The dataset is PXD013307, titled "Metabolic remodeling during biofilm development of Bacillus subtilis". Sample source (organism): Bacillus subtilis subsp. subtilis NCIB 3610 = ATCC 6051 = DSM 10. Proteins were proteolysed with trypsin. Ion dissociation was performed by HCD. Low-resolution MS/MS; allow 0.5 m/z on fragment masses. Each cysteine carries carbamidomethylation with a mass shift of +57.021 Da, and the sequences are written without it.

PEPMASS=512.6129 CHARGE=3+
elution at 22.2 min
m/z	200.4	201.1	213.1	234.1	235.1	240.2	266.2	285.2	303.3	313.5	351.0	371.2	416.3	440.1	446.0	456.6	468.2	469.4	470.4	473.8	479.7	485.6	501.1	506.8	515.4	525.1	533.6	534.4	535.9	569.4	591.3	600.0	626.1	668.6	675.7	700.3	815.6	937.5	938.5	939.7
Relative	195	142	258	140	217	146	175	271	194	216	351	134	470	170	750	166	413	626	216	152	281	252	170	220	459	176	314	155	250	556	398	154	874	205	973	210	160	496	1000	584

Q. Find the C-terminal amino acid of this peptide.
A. Arginine (R)

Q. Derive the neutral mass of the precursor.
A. Mass (neutral) 1534.817 Da, computed as (m/z − 1.00728) × 3.

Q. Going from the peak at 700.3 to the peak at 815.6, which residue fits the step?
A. The match is aspartate (D): gap 115.3, residue mass 115.0.

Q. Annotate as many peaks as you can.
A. {"303.3": "y(2) +KR", "416.3": "y(3) +I", "515.4": "y(4) +V", "700.3": "y(6) +GQ", "351.0": "y(6)(2+)", "815.6": "y(7) +D", "456.6": "y(8)(2+) +P", "485.6": "y(9)(2+) +G", "535.9": "y(10)(2+) +T", "600.0": "y(11)(2+) +Q", "668.6": "y(12)(2+) +H", "446.0": "y(12)(3+)", "479.7": "y(13)(3+) +T", "285.2": "y(2)-H2O", "506.8": "precursor-H2O(3+)"}

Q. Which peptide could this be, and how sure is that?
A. VTHQTGPDGQVIKR
Confidence: high

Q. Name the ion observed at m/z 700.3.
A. The peak at m/z 700.3 belongs to y(6), i.e. the last 6 residues (GQVIKR), charge 1+.